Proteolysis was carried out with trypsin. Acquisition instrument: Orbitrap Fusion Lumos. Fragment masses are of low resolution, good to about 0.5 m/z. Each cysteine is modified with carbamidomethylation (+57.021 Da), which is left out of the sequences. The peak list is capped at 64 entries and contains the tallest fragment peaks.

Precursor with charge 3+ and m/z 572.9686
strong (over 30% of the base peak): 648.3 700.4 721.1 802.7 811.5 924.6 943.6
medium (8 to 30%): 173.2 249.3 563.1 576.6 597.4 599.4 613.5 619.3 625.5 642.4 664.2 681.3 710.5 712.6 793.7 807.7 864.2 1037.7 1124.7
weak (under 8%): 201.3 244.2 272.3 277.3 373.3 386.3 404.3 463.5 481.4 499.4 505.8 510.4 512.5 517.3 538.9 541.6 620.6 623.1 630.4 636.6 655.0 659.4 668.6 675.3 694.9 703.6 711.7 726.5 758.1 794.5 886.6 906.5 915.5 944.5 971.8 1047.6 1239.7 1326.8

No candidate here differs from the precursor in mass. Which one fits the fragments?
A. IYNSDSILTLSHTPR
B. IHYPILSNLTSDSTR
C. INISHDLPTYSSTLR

Pick A, IYNSDSILTLSHTPR. Series b and y, matched ions: 19 for A, 5 for B and 7 for C.

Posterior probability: 99%
Marked peaks:
y2	272.3
y4	510.4
y5	597.4
y6	710.5
y7	811.5
y8	924.6
y9	1037.7
y10	1124.7
y10^2	563.1
y11	1239.7
y11^2	620.6
y13^2	721.1
y14^2	802.7
b2	277.3
b8	906.5
y12-H2O^2	655.0
y14-H2O^2	793.7
a2	249.3
y12^2 or b12-H2O^2	664.2
y6 M+1	711.7